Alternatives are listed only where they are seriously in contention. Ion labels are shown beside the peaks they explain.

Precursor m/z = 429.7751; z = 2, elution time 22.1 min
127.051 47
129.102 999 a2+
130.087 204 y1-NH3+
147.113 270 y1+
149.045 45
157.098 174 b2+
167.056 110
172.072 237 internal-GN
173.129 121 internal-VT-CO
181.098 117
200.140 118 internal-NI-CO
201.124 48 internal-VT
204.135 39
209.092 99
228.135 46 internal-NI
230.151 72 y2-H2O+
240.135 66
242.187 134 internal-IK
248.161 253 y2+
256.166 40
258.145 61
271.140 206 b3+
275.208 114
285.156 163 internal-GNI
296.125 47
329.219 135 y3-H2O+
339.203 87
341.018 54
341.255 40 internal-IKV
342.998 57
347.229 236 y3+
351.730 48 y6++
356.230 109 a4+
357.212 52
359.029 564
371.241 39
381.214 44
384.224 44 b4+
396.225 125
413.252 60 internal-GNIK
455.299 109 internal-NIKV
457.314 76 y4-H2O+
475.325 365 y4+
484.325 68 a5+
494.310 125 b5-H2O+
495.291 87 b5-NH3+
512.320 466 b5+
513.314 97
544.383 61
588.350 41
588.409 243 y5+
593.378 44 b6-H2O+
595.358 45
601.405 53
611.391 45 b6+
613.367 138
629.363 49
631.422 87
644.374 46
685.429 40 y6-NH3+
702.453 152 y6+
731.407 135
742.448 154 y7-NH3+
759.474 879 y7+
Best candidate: VGNIKVTK
Probability correct: 0.99
Chemical formula: C38H71N11O11
Precursor mass error: +2.6 ppm
Matched intensity: 72%
Taxon: Homo sapiens
Measured neutral mass: 857.536 Da
Order not shown by the fragments: none

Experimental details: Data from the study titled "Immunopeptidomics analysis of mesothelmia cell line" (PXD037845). Sample source (organism): Homo sapiens. The peptides were analyzed without enzymatic digestion. Measurements were performed with Orbitrap Fusion as the instrument.